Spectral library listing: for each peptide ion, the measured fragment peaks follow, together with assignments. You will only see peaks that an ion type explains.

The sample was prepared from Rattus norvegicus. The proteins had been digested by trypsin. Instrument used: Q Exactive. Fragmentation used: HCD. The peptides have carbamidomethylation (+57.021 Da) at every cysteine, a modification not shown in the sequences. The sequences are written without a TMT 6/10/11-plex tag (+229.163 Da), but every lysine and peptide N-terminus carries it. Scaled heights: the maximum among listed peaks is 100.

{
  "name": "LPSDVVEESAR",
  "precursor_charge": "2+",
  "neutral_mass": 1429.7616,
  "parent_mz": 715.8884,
  "msms": [[158.093,5,"y1-NH3"],[175.119,19,"y1"],[229.130,3,"y2-NH3"],[230.170,100,"intact tag"],[300.119,8,"PSD internal"],[315.259,38,"a1"],[316.161,2,"y3-NH3"],[333.188,11,"y3"],[343.254,39,"b1"],[399.188,6,"PSDV internal"],[462.230,11,"y4"],[498.257,1,"PSDVV internal"],[642.365,16,"b4"],[690.343,4,"y6"],[741.432,9,"b5"],[789.410,17,"y7"],[840.501,6,"b6"],[904.437,2,"y8"],[969.543,6,"b7"],[991.471,2,"y9"],[1070.505,4,"y10-H2O"],[1071.496,2,"y10-NH3"],[1088.522,54,"y10"],[1098.585,2,"b8"]]
}
Match probability: 0.99

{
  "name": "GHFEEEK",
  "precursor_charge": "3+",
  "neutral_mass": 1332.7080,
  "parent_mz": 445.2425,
  "msms": [[102.055,6,"immonium E"],[110.071,15,"immonium H"],[120.081,100,"immonium F"],[212.629,15,"b2^2+"],[230.170,29,"intact tag"],[244.157,1,"y2-H2O^2+"],[249.123,5,"FE-CO internal"],[259.196,2,"a1"],[277.118,2,"FE internal"],[286.163,3,"b3^2+"],[287.191,12,"b1"],[304.160,2,"y5^3+"],[350.684,9,"b4^2+"],[376.275,23,"y1"],[396.255,22,"a2"],[424.250,62,"b2"],[487.306,3,"y2-H2O"],[505.318,17,"y2"],[543.324,2,"a3"],[571.319,7,"b3"],[616.351,3,"y3-H2O"],[634.359,14,"y3"],[745.389,5,"y4-H2O"],[763.400,9,"y4"]]
}
Match probability: 0.99

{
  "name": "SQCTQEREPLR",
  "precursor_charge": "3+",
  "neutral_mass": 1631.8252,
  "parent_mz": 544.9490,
  "msms": [[101.071,13,"immonium Q"],[102.055,6,"immonium E"],[112.087,10,"immonium R-NH3"],[133.043,18,"immonium C(cam)"],[158.092,17,"y1-NH3"],[175.119,100,"y1"],[230.170,20,"intact tag"],[317.202,13,"b1"],[335.703,15,"y5^2+"],[368.228,10,"y3-NH3"],[385.255,58,"y3"],[417.266,6,"a2"],[445.260,44,"b2"],[496.287,9,"y4-H2O"],[514.292,12,"y4"],[538.944,8,"precursor-H2O^3+"],[560.273,22,"b7^2+"],[577.298,7,"a3"],[594.789,4,"y9^2+"],[605.291,18,"b3"],[624.795,33,"b8^2+"],[650.310,4,"y10-NH3^2+"],[653.372,13,"y5-NH3"],[658.821,6,"y10^2+"],[673.321,21,"b9^2+"],[678.344,6,"a4"],[706.338,13,"b4"],[729.862,20,"b10^2+"],[782.414,19,"y6-NH3"],[834.398,9,"b5"],[910.472,16,"y7-NH3"],[963.439,6,"b6"],[1011.523,8,"y8-NH3"],[1171.547,5,"y9-NH3"]]
}
Match probability: 0.99

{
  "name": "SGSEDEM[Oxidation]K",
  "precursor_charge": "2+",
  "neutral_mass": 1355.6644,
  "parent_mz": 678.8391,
  "msms": [[230.170,31,"intact tag"],[289.207,5,"a1"],[317.202,5,"b1"],[374.223,3,"b2"],[376.275,8,"y1"],[433.263,2,"a3"],[459.312,8,"y2-CH4SO"],[461.253,3,"b3"],[562.300,3,"a4"],[588.355,10,"y3-CH4SO"],[590.297,5,"b4"],[646.839,100,"precursor-CH4SO^2+"],[652.351,1,"y3"],[669.832,1,"precursor-H2O^2+"],[703.380,4,"y4-CH4SO"],[705.324,26,"b5"],[806.371,8,"a6"],[832.422,1,"y5-CH4SO"],[834.365,11,"b6"],[917.405,4,"b7-CH4SO"],[919.460,2,"y6-CH4SO"],[976.478,5,"y7-CH4SO"]]
}
Match probability: 0.99